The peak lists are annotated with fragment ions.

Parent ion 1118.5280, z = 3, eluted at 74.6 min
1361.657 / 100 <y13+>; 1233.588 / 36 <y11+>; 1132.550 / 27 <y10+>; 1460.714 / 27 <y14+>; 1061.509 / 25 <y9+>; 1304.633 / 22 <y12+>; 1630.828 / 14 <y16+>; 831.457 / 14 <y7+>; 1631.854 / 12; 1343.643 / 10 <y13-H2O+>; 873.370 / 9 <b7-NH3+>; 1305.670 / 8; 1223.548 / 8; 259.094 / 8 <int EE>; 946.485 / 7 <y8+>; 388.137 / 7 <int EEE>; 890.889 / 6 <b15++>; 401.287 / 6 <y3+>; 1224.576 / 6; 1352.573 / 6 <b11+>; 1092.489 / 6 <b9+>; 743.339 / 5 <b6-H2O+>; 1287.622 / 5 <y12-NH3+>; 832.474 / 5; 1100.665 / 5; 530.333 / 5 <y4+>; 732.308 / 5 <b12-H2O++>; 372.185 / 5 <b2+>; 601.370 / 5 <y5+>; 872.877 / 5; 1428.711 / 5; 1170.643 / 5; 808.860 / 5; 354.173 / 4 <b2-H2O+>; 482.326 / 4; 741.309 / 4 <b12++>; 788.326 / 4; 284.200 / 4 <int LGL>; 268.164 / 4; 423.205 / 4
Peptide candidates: {"EK[GG]NTSSETTMEEELGLVGATADDTEAELIR": "high, 99%"}
Monoisotopic mass: 3352.5464 Da
Error: +4.7 ppm
Bond coverage: 17 of 29
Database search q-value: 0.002
From protein: Condensin complex subunit 1 (NCAPD2, Q15021)
Residues: 968-997
Order not fixed by the main ion series: E1-K2, N3-T9, M10-E11, E13-L14, T24-E25, L28-R30

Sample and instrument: The sample analysed here came from Homo sapiens. Recorded for this sample: strain: HAP1; material: cells; dose: 5 µM; time: 4 hours; extract: diGly (ubiquitin remnant) peptide enrichment. Digestion: trypsin. For these measurements the instrument was Q Exactive Plus and fragmentation was done by HCD.